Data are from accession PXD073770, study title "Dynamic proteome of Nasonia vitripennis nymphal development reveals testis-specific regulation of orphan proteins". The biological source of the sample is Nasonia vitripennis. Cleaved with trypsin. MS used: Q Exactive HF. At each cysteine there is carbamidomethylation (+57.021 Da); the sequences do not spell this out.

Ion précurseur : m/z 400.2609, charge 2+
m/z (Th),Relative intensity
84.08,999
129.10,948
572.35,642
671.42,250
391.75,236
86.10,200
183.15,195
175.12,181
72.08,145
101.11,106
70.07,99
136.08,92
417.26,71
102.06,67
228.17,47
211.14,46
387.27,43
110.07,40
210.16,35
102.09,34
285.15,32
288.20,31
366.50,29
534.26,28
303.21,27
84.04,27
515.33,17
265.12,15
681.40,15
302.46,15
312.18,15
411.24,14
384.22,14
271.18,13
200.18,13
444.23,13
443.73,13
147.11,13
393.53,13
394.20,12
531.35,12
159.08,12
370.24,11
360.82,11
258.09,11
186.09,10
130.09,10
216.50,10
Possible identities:
- KVGQVIR | almost certain, 99%
Molecular formula: C35H66N12O9
Calculated mass: 798.5076 Da
Intensity explained: 63%
Bond coverage: 6 of 6
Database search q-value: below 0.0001
Stretches of unproven order: none
Interpreted peaks:
- immonium V, 72.08
- immonium Q-NH3, 84.04
- immonium K-NH3, 84.08
- immonium L/I, 86.10
- a1, 101.11
- y1, 175.12
- internal GQ, 186.09
- a2, 200.18
- b2-H2O, 210.16
- b2-NH3, 211.14
- b2, 228.17
- y2-NH3, 271.18
- internal VGQ, 285.15
- y2, 288.20
- y3-NH3, 370.24
- internal VGQV, 384.22
- y3, 387.27
- p-NH3++, 391.75
- y4, 515.33
- y5, 572.35
- y6, 671.42